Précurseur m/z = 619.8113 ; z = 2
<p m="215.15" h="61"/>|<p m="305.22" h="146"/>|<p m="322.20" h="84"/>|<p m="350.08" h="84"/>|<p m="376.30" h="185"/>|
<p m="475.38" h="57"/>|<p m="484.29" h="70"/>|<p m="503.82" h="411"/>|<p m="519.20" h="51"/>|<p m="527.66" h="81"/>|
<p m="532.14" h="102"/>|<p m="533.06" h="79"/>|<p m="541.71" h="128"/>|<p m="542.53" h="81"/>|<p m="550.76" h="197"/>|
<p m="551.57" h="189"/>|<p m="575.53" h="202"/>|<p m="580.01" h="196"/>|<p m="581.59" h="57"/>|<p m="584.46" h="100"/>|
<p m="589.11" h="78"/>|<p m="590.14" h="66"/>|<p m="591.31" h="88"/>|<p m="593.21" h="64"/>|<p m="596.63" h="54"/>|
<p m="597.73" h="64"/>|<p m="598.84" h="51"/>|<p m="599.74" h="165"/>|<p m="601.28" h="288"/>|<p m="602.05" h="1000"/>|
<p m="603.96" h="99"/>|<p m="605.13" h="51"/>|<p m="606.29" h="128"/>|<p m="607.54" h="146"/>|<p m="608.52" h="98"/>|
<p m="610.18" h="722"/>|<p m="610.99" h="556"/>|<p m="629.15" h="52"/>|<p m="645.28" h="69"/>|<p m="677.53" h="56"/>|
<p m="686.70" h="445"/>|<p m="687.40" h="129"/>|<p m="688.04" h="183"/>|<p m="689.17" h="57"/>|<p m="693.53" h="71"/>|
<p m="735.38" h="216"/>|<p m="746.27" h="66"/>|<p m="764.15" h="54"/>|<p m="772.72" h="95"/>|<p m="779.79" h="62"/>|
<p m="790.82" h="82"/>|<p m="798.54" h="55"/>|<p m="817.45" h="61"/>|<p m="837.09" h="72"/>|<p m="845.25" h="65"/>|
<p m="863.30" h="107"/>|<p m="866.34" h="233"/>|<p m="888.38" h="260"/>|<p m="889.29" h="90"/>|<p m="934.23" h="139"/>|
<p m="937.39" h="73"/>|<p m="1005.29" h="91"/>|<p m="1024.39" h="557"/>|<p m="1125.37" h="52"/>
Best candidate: ITSAMEMVAASK, 99%
Chemical formula: C51H91N13O18S2
Calculated monoisotopic mass: 1237.6046 Da
Mass error: +2.7 ppm
Neutral mass: 1237.608 Da
Peak labels:
1024.39	y10
503.82	y10-H2O(2+) or b5
866.34	y8
735.38	y7
376.30	y4
305.22	y3
934.23	b9
606.29	y6
863.30	b8
1005.29	b10
589.11	y6-NH3
937.39	y9
746.27	b7-H2O
845.25	b8-H2O
215.15	b2
475.38	y5
764.15	b7
1125.37	y11

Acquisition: Digestion of the proteins employed trypsin. The fragment scans are low resolution (about ±0.5 m/z).